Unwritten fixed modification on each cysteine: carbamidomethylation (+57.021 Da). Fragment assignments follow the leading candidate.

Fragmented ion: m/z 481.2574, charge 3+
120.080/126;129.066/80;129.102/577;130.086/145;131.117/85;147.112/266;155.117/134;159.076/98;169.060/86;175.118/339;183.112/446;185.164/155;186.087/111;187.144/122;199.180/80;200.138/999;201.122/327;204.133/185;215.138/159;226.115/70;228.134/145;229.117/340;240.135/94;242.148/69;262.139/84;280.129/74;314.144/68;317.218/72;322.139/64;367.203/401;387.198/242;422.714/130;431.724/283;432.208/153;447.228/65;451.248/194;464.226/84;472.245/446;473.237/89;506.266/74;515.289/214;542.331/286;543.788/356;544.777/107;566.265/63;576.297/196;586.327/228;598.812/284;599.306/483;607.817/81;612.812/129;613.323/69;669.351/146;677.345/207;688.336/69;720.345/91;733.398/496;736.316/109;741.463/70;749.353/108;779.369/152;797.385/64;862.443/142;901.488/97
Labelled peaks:
129.102,y1-H2O
130.086,y1-NH3
147.112,y1
200.138,a2
204.133,y2
228.134,b2
314.144,QGQ internal
317.218,y3
451.248,y8++
542.331,y5
543.788,y10++
599.306,y11-NH3++
607.817,y11++
741.463,y7
901.488,y8
Call: NLQGQCAKPQLGK
Assignment confidence: secure, 99%
Error: -0.3 ppm; Bonds covered: 8 of 12; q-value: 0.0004; Species: Caenorhabditis elegans; Stretches of unproven order: N1-L2, G4-Q5, A7-K8, P9-Q10

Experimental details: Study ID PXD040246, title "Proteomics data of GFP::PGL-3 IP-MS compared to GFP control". Biological source: Caenorhabditis elegans. The sample: material: embryos; treatment: heat stress (26 °C); extract: GFP-Trap immunoprecipitation. The protein sample was treated with trypsin for digestion. MS2 spectra: HCD, acquired on Orbitrap Exploris 480.